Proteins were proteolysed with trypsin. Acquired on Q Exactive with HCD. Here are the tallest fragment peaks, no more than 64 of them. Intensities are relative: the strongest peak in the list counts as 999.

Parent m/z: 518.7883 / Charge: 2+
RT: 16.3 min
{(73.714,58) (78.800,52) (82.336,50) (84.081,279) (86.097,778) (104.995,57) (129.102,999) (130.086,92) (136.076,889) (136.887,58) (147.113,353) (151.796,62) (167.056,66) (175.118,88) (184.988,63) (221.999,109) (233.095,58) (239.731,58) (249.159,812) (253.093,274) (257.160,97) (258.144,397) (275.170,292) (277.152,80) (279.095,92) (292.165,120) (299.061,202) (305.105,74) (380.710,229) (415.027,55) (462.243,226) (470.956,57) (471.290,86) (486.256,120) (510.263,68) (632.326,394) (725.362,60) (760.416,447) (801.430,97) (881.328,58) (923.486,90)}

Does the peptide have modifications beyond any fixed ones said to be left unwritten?
No, none.

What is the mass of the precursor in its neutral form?
By the relation M = (m/z − 1.00728) × 2, M is 1035.562 Da.

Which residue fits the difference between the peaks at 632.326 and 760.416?
With a residue mass of 128.095, lysine (K) matches the gap of 128.090.

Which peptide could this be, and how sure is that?
1. IYKLEDQK, 0.98

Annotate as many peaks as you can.
129.102 = y1-18 | 136.076 = imm. Y | 249.159 = a2 | 86.097 = imm. L/I | 760.416 = y6 | 258.144 = y2-17 | 632.326 = y5 | 147.113 = y1 | 275.170 = y2 | 84.081 = imm. K-17 | 380.710 = y6(2+) | 462.243 = y7(2+) | 486.256 = int KLED | 292.165 = int YK | 257.160 = y2-18 | 130.086 = y1-17 | 923.486 = y7 | 277.152 = b2

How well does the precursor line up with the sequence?
The theoretical m/z is 518.7873, which gives an error of +1.9 ppm.